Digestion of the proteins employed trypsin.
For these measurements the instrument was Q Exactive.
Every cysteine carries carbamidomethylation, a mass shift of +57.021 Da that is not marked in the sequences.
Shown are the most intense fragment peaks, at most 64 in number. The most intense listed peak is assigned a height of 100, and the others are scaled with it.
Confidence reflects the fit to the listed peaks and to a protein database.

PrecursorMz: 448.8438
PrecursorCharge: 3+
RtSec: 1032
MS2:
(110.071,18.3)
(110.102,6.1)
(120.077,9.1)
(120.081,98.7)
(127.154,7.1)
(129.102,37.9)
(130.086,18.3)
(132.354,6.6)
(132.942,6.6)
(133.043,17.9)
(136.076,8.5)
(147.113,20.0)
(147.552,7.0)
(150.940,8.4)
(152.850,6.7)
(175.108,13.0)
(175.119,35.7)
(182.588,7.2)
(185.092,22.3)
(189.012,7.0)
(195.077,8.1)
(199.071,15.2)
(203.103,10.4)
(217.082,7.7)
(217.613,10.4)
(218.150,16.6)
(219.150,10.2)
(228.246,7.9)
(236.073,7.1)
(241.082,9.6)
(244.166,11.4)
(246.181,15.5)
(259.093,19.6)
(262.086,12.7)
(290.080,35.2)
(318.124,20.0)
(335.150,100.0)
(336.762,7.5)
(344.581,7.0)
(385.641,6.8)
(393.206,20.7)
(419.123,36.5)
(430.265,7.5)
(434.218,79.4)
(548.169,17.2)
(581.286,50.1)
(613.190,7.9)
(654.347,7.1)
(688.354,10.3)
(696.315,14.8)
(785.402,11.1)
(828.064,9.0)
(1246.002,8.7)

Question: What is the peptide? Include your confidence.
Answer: CEEETDFVCR
Probability correct: 99%

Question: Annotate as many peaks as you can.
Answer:
- 120.08: F immonium
- 133.04: a1
- 175.12: y1
- 199.07: internal-TD-H2O
- 217.08: internal-TD
- 217.61: y3^2+
- 241.08: internal-EE-H2O
- 259.09: internal-EE
- 262.09: a2
- 290.08: b2
- 318.12: y2-NH3
- 335.15: y2
- 419.12: b3
- 434.22: y3
- 548.17: b4
- 581.29: y4
- 696.32: y5

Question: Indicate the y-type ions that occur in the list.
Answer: y1, y2, y3, y4 and y5.